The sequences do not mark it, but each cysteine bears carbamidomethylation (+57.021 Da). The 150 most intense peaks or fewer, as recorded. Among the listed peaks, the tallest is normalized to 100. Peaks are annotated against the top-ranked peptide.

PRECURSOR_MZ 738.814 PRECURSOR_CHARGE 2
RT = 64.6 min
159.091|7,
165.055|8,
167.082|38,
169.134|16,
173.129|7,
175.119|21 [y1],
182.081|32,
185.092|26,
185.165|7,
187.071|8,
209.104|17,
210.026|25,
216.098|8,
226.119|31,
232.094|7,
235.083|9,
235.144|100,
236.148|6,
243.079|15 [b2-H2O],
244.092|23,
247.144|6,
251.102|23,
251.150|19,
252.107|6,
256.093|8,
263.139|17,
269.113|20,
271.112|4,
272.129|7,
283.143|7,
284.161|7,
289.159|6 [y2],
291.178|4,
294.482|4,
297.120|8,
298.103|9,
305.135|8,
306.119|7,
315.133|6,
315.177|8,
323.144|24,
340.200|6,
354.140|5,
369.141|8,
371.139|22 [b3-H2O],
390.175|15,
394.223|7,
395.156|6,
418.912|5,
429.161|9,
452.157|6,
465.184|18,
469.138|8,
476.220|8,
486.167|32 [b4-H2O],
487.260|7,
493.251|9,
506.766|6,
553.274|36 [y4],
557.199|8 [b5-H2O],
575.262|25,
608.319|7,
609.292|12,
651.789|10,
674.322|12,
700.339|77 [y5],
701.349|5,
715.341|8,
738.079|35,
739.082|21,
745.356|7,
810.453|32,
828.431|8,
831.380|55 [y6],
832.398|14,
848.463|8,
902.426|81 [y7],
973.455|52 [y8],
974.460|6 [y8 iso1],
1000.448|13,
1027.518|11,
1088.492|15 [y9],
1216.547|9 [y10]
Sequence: EMQDAAMFYTNR
How sure: near certain
Monoisotopic mass: 1475.6173 Da
Intensity explained: 32%
Bond coverage: 9 of 11
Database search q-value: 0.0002
Stretches of unproven order: E1-M2, Y9-T10

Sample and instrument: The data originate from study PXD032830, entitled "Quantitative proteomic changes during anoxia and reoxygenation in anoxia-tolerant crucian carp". Experimental condition: organism: Carassius carassius. The peptides result from digestion with trypsin. The measurements were made on Q Exactive.